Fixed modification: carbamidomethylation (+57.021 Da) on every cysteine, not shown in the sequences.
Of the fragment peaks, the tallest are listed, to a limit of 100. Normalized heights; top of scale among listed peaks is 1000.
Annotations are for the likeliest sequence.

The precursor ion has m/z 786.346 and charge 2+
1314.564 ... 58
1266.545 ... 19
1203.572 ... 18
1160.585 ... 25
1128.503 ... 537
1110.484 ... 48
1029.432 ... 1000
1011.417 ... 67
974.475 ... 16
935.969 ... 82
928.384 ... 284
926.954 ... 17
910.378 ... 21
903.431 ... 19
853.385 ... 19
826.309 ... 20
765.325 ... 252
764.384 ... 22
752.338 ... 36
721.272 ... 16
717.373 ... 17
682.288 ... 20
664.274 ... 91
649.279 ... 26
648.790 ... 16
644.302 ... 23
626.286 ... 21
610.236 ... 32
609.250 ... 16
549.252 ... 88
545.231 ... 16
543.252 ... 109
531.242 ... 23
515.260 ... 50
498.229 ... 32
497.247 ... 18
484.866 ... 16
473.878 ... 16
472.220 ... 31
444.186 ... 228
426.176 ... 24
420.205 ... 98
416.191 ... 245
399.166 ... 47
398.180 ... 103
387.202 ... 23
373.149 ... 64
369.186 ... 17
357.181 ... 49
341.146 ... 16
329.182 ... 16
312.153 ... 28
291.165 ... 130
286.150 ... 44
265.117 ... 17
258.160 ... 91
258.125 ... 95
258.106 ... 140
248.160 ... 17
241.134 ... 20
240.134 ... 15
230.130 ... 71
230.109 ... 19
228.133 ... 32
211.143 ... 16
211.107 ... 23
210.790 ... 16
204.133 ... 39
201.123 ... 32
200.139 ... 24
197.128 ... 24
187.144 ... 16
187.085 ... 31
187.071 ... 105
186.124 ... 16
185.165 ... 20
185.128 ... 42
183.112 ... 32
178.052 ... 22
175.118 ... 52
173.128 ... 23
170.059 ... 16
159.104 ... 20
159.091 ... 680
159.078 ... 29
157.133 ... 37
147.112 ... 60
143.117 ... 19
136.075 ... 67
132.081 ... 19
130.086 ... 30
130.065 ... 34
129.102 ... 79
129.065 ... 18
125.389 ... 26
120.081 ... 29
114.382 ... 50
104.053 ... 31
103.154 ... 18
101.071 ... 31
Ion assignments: 147.112 = y1; 204.133 = y2; 291.165 = y3; 420.205 = y4; 549.252 = y5; 664.274 = y6; 765.325 = y7; 928.384 = y8; 1029.432 = y9; 1128.503 = y10; 1314.564 = y11; 187.071 = b2; 258.106 = b3; 444.186 = b4; 543.252 = b5; 644.302 = b6; 129.102 = y1-H2O; 130.086 = y1-NH3; 186.124 = y2-H2O; 531.242 = y5-H2O; 910.378 = y8-H2O; 1011.417 = y9-H2O; 1110.484 = y10-H2O; 648.790 = y11-H2O++; 649.279 = y11-NH3++; 426.176 = b4-H2O; 626.286 = b6-H2O; 159.078 = a2; 230.109 = a3; 416.191 = a4; 515.260 = a5; 173.128 = VT-CO internal; 183.112 = VT-H2O internal; 201.123 = VT internal; 258.125 = AW internal; 265.117 = TY internal; 373.149 = DAW internal; 387.202 = WVT internal; 472.220 = DAWV internal; 136.075 = Y immonium; 159.091 = W immonium
Peptide matches: {"ADAWVTYTDEESGK": "99%"}
Modifications: none; Chemical formula: C68H98N16O27; Monoisotopic mass: 1570.6787 Da; Explained intensity: 75%; Bonds covered: 12 of 13; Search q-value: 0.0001; Neutral mass: 1570.677 Da; Residues the ladder does not order: A1-D2

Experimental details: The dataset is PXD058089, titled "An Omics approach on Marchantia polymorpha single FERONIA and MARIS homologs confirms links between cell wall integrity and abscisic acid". Species of origin: Marchantia polymorpha. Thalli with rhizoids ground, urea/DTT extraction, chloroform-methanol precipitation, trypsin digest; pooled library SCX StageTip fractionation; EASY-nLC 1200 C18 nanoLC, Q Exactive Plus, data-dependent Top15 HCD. Sample conditions: run type: fraction series; material: thallus with rhizoids; pooled conditions: Tak-1, Tak-2, Mpfer-1, Mpmri-1; extract: strong cation exchange fractionation; fraction: SCX fraction 5. Proteolysis: trypsin. Fragmentation was carried out by HCD, with Q Exactive Plus as the instrument.